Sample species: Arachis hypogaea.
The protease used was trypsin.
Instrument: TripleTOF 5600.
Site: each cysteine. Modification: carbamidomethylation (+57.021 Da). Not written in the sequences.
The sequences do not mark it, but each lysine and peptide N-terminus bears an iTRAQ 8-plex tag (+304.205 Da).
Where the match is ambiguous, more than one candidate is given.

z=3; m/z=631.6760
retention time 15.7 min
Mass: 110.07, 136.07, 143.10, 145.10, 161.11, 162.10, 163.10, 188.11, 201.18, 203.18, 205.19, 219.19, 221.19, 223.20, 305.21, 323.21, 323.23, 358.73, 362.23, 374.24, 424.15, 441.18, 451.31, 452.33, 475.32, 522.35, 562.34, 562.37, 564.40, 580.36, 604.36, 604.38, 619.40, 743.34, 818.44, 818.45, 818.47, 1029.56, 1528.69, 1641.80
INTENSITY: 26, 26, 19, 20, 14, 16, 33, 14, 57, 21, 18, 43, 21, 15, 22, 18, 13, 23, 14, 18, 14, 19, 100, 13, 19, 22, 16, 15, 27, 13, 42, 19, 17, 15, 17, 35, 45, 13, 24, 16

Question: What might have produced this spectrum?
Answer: GLEVDPNNDALK
Est. probability: 99%
Alternative assignments: none close

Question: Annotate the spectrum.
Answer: 451.31 (y1); 604.36 (b3); 818.45 (b5); 564.40 (y2); 475.32 (b2); 362.23 (b1); 1029.56 (b7)

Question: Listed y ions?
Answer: y1 and y2.

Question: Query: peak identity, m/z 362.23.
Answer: The ion observed at m/z 362.23 is b1. It represents the first residue (G), charge 1+.

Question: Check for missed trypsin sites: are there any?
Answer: No site was missed.

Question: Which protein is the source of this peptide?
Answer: STI1 domain-containing protein (Ahy_A01g002740, A0A445ER99), residues 96 to 107.